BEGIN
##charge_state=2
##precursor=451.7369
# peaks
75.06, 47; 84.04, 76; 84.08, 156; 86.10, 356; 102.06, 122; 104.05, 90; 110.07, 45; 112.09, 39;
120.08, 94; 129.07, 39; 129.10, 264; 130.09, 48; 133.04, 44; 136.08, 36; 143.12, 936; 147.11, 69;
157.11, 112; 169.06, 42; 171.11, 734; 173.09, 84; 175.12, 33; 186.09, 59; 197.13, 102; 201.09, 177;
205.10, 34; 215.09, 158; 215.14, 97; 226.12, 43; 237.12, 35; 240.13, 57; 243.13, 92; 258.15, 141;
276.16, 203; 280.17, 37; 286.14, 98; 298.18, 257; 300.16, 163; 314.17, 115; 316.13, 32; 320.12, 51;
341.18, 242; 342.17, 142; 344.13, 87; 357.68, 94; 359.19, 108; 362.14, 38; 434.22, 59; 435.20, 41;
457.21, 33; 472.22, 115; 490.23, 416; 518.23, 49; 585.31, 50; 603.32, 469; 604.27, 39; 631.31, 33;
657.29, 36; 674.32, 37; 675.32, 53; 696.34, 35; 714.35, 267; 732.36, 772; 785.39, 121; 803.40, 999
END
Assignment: (+42.01)-KDMTLPR
Confidence: high
Modified residues: acetylation on the N-terminus
Molecular formula: C38H67N11O12S
Matched intensity: 38%
Bond coverage: 5 of 6
Order taken from the database: M3-T4
Peak identities: y1 (175.12) | b1 (171.11) | b2 (286.14) | b4 (518.23) | b5 (631.31) | y1-H2O (157.11) | a1 (143.12) | a2 (258.15) | a4 (490.23) | a5 (603.32) | Imm-K-NH3 (84.08) | Imm-L/I (86.10) | Imm-M (104.05) | Imm-R-NH3 (112.09)

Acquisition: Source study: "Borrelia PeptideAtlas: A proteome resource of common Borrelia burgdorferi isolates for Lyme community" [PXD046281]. Taxonomy: Borreliella burgdorferi. The sample: run type: fraction series; strain: B31-5A4; extract: total proteome, high pH reversed-phase fractionation; fraction: fraction 9.